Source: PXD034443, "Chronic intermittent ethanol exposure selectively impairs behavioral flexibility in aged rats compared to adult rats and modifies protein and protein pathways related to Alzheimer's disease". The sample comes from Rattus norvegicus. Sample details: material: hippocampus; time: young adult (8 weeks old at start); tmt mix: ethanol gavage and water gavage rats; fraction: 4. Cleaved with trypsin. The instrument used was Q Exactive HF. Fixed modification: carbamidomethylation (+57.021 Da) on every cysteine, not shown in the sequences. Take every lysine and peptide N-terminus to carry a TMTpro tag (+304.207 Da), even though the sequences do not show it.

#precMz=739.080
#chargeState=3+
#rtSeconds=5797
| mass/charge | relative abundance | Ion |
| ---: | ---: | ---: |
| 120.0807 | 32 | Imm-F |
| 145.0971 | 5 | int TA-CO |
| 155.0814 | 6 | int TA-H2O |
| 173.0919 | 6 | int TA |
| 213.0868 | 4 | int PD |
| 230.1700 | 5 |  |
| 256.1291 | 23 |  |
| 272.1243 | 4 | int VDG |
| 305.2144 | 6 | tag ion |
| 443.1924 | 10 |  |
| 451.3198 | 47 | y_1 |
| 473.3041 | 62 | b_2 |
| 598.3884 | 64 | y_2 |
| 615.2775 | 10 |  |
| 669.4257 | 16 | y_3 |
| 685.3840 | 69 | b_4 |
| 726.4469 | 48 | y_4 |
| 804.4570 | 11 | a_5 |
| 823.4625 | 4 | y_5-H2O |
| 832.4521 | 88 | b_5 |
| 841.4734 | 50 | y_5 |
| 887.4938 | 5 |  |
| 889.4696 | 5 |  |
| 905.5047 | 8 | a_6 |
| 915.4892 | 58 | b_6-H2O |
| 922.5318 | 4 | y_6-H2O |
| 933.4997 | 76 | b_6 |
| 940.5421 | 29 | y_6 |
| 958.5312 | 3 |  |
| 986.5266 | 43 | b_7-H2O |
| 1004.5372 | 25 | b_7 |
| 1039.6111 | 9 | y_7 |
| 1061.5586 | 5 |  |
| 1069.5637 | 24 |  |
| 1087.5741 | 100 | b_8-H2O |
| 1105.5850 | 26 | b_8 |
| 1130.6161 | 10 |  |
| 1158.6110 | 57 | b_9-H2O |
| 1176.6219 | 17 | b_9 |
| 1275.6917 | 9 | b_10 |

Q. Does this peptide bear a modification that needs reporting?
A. No, nothing to report.

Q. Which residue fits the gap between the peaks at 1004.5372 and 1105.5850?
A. They sit 101.0478 apart, and that matches threonine (T) (residue mass 101.0477).

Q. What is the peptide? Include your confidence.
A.
1. PAPDFTATAVVDGAFK (99%)

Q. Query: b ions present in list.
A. b2, b4, b5, b6, b7, b8, b9 and b10.

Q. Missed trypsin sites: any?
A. There are none.

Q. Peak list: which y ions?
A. y1, y2, y3, y4, y5, y6 and y7.

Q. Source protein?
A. Peroxiredoxin-2 (rCG_51106, A6IY45), residues 11 to 26 (not unique: other genes encoding it, 1).